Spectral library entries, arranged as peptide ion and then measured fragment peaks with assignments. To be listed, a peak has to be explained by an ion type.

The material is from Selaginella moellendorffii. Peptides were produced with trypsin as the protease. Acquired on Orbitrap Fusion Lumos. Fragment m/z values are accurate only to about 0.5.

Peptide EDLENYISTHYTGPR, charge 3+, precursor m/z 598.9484
340.19 10 = b3-H2O
416.46 9 = y7^2
460.01 100 = y8^2
469.34 12 = b4-H2O
470.28 3 = b4-H2O isotope
516.60 59 = y9^2
655.16 91 = y11^2
719.74 56 = y12^2
776.25 22 = y13^2
918.61 10 = y8
919.67 5 = y8 isotope
Assignment confidence: 0.99

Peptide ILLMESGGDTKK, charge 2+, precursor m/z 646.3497
227.25 9 = b2
340.27 16 = b3
376.42 7 = y3
533.53 97 = y10^2
572.55 11 = a5
600.53 13 = b5
605.51 15 = y6
637.63 100 = precursor-H2O^2
692.59 31 = y7
693.39 18 = y7 isotope
821.60 39 = y8
888.65 8 = a9
916.66 14 = b9
952.66 59 = y9
953.59 31 = y9 isotope
1017.74 14 = b10
1065.71 54 = y10
1066.79 35 = y10 isotope
1145.84 13 = b11
Assignment confidence: 0.99